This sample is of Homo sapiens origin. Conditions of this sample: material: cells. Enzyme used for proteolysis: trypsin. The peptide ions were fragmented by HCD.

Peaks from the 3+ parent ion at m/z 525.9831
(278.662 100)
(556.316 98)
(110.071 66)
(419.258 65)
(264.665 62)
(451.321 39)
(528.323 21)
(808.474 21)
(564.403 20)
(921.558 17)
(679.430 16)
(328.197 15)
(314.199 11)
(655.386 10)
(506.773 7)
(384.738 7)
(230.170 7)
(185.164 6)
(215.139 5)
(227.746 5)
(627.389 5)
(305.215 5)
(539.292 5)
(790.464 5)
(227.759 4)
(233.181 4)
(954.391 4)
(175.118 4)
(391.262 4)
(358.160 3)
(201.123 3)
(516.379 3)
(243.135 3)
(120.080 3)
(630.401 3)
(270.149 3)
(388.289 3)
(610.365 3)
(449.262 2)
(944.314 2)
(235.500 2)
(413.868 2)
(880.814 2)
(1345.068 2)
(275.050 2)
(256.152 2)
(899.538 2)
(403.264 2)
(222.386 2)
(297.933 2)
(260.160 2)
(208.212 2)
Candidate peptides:
1. [+304.2071]-NHVIEDIK[+304.2071] (confidence 0.99)
PTMs: a TMTpro tag on the N-terminus and a TMTpro tag on K8; Intensity explained: 78%; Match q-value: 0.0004; Observed mass: 1574.927 Da
Explained peaks:
(278.662 100) (b2 2+)
(556.316 98) (b2)
(110.071 66) (H immonium)
(419.258 65) (b1)
(264.665 62) (?)
(451.321 39) (y1)
(528.323 21) (a2)
(808.474 21) (y4)
(564.403 20) (y2)
(921.558 17) (y5)
(679.430 16) (y3)
(328.197 15) (b3 2+)
(314.199 11) (?)
(655.386 10) (b3)
(506.773 7) (b6 2+)
(384.738 7) (b4 2+)
(230.170 7) (?)
(185.164 6) (?)
(215.139 5) (internal IE-CO)
(227.746 5) (?)
(627.389 5) (a3)
(305.215 5) (cleaved tag)
(539.292 5) (b2-NH3)
(790.464 5) (y4-H2O)
(227.759 4) (?)
(233.181 4) (?)
(954.391 4) (?)
(175.118 4) (?)
(391.262 4) (a1)
(358.160 3) (internal IED)
(201.123 3) (?)
(516.379 3) (?)
(243.135 3) (internal IE)
(120.080 3) (?)
(630.401 3) (?)
(270.149 3) (b2-NH3 2+)
(388.289 3) (?)
(610.365 3) (?)
(449.262 2) (b5 2+)
(944.314 2) (?)
(235.500 2) (?)
(413.868 2) (?)
(880.814 2) (?)
(1345.068 2) (?)
(275.050 2) (?)
(256.152 2) (?)
(899.538 2) (?)
(403.264 2) (?)
(222.386 2) (?)
(297.933 2) (?)
(260.160 2) (?)
(208.212 2) (?)